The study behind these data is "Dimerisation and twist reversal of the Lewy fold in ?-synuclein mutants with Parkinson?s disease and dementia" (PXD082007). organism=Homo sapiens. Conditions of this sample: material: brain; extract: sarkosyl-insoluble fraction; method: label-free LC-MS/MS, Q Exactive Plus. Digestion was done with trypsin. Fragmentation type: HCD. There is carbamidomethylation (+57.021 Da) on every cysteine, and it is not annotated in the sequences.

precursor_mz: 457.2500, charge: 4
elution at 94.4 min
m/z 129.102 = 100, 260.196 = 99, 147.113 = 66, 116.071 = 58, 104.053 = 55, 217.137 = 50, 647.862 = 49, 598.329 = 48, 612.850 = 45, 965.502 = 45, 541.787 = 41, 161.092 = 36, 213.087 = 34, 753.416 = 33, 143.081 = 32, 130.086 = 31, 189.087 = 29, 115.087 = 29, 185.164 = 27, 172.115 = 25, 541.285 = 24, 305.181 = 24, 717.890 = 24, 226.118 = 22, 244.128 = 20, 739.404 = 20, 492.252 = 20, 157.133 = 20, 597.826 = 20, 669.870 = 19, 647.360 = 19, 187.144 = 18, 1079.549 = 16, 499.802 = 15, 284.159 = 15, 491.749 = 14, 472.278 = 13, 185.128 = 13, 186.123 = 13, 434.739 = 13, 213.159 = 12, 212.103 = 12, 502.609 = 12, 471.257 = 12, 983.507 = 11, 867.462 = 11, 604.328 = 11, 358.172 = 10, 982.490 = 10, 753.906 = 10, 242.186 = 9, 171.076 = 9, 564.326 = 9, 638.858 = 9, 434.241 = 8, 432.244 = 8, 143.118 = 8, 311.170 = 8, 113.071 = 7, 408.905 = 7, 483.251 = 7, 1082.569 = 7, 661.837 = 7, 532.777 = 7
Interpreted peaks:
147.11,y1 +K
260.20,y2 +I
472.28,y4 +PD
499.80,y9²⁺
564.33,y10²⁺ +E
612.85,y11²⁺ +P
408.91,y11³⁺
669.87,y12²⁺ +N
129.10,y1-H2O
130.09,y1-NH3
242.19,y2-H2O
217.14,a2
358.17,internal DKN
471.26,internal LDKN
104.05,immonium M
Proposed sequence: MLDKNPETRIGVPDIK (very likely, 90%)
Formula: C79H136N22O25S | Intensity explained: 36% | Bonds covered: 7 of 15 | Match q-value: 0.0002 | Observed mass: 1824.971 Da | Residues the ladder does not order: M1-K4, T8-V12, P13-D14